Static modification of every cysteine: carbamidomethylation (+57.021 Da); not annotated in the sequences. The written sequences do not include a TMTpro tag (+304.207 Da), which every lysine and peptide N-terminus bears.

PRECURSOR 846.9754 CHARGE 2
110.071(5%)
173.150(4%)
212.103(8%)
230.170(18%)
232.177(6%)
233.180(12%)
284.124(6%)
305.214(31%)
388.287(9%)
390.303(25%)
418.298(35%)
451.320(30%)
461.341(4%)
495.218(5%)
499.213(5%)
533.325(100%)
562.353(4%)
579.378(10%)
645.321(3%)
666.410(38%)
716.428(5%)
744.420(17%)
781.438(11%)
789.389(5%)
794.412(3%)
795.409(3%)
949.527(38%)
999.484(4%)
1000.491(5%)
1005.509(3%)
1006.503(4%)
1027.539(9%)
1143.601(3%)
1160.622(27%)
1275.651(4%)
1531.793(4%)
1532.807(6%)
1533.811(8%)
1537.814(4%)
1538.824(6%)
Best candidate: IDPNPADSQK
Chance of being right: 0.99
PTMs: only the fixed ones; Calculated monoisotopic mass: 1691.9339 Da; Error: +1.4 ppm; Matched intensity: 78%; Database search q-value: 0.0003; Organism: Homo sapiens; Measured neutral mass: 1691.936 Da
Explained peaks:
110.071(5%) = ?
173.150(4%) = ?
212.103(8%) = internal PN
230.170(18%) = ?
232.177(6%) = ?
233.180(12%) = ?
284.124(6%) = internal PAD
305.214(31%) = intact tag
388.287(9%) = ?
390.303(25%) = a1
418.298(35%) = b1
451.320(30%) = y1
461.341(4%) = ?
495.218(5%) = internal PNPAD
499.213(5%) = internal PADSQ
533.325(100%) = b2
562.353(4%) = y2-NH3
579.378(10%) = y2
645.321(3%) = ?
666.410(38%) = y3
716.428(5%) = a4
744.420(17%) = b4
781.438(11%) = y4
789.389(5%) = ?
794.412(3%) = ?
795.409(3%) = ?
949.527(38%) = y6
999.484(4%) = ?
1000.491(5%) = ?
1005.509(3%) = ?
1006.503(4%) = ?
1027.539(9%) = b7
1143.601(3%) = y8-NH3
1160.622(27%) = y8
1275.651(4%) = y9
1531.793(4%) = ?
1532.807(6%) = ?
1533.811(8%) = ?
1537.814(4%) = ?
1538.824(6%) = ?

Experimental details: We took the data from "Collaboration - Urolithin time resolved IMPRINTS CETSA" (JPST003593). Source species: Homo sapiens. Recorded for this sample: strain: HEK293; material: cells; fraction: 8. The peptides result from digestion with trypsin. Tandem mass spectra were obtained on Q Exactive by means of HCD fragmentation.